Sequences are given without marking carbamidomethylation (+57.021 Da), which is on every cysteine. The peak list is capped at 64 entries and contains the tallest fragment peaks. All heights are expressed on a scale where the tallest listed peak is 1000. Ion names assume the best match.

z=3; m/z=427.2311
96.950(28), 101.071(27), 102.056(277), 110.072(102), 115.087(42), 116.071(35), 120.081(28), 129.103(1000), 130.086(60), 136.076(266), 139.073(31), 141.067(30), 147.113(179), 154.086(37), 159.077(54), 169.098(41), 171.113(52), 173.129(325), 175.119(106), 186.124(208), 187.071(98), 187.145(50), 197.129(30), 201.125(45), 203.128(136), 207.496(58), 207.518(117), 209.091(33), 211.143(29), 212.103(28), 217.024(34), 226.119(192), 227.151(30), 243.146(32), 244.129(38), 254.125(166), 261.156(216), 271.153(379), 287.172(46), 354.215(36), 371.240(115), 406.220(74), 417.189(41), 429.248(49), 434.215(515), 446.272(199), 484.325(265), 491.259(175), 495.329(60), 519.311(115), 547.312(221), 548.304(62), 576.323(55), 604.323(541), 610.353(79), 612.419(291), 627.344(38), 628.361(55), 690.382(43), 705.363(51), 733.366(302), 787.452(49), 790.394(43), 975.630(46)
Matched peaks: 147.113 y1, 261.156 y2, 446.272 y4, 547.312 y5, 271.153 b2, 434.215 b3, 604.323 b5, 733.366 b6, 129.103 y1-H2O, 130.086 y1-NH3, 243.146 y2-H2O, 244.129 y2-NH3, 371.240 y3-H2O, 429.248 y4-NH3, 254.125 b2-NH3, 417.189 b3-NH3, 406.220 a3, 576.323 a5, 287.172 int. TGK, 102.056 imm(E), 136.076 imm(Y)
Match: NRYLGETGKNK [0.99]
Elemental formula: C54H90N18O18
Matched intensity: 58%
Cleavages seen: 7 of 10
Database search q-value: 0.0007
Organism: Saccharomyces cerevisiae
Measured neutral mass: 1278.671 Da

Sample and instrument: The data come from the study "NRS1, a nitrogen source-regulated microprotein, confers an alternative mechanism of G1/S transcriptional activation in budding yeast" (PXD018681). Taxonomy: Saccharomyces cerevisiae. Conditions of this sample: strain: S288C (BY4741); material: cells; extract: anti-MYC immunoprecipitate. Protein digestion was performed with trypsin. MS used: Q Exactive HF.